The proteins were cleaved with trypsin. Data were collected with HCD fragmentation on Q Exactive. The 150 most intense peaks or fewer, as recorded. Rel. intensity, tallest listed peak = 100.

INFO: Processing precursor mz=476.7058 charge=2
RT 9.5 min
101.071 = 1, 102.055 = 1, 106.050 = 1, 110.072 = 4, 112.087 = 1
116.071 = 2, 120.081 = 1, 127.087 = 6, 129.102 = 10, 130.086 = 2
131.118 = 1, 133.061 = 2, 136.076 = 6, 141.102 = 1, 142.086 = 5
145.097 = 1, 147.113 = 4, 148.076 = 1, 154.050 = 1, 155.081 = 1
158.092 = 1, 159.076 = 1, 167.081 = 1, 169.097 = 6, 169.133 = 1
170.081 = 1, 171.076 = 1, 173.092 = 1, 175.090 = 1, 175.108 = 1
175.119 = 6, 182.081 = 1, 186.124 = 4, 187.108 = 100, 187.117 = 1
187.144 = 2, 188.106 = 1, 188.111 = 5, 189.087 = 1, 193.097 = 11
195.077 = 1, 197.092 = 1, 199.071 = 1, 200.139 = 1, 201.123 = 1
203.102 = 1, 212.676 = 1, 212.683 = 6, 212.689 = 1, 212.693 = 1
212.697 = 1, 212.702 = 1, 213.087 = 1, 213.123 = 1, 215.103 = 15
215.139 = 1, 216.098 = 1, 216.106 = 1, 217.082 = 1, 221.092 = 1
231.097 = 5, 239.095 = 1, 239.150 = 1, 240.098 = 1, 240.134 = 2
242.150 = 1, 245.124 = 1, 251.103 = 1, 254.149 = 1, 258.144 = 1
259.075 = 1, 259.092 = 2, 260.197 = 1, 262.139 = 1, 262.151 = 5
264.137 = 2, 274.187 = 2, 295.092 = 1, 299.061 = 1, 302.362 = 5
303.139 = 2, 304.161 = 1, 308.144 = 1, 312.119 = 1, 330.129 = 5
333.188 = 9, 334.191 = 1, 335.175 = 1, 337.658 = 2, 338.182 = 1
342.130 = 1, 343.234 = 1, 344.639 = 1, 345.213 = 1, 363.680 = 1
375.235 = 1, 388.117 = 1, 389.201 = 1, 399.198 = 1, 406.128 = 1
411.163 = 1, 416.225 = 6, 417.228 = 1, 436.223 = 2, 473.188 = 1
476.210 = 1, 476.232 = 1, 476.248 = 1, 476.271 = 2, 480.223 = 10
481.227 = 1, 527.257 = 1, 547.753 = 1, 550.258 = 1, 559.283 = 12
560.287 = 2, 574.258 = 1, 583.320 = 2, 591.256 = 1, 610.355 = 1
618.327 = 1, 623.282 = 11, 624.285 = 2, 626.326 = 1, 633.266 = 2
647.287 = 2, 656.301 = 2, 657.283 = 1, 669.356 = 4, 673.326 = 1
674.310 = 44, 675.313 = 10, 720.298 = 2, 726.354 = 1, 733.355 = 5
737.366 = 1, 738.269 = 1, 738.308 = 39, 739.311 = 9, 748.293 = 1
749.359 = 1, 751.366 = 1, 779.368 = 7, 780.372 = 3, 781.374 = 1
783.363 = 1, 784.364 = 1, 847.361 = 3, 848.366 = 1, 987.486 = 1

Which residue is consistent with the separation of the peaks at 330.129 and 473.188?
With a residue mass of 143.058, glutamate (E) with methylation matches the gap of 143.059.

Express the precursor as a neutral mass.
951.397 Da = 2 × (m/z − 1.00728).

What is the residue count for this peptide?
Number of residues: 8.

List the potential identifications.
- DVDE[Methyl]M[Oxidation]ASR (prob. 90%)

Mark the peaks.
175.12 (y1) | 262.15 (y2) | 333.19 (y3) | 480.22 (y4) | 623.28 (y5) | 738.31 (y6) | 215.10 (b2) | 330.13 (b3) | 473.19 (b4) | 158.09 (y1-NH3) | 245.12 (y2-NH3) | 416.23 (y4-CH4SO) | 559.28 (y5-CH4SO) | 303.14 (y5-H2O²⁺) | 674.31 (y6-CH4SO) | 720.30 (y6-H2O) | 197.09 (b2-H2O) | 312.12 (b3-H2O) | 187.11 (a2) | 159.08 (int AS) | 231.10 (int DE[Methyl]-CO) | 259.09 (int DE[Methyl]) | 388.12 (int DE[Methyl]M[Oxidation]-H2O) | 406.13 (int DE[Methyl]M[Oxidation]) | 112.09 (Imm-R-NH3) | 216.11 (b2+i) | 334.19 (y3+i) | 417.23 (y4-CH4SO+i) | 481.23 (y4+i) | 560.29 (y5-CH4SO+i) | 624.29 (y5+i) | 675.31 (y6-CH4SO+i) | 739.31 (y6+i)

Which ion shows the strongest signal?
m/z 187.108 corresponds to a2, i.e. the first 2 residues (DV), charge 1+, minus CO.

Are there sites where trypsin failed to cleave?
It has none.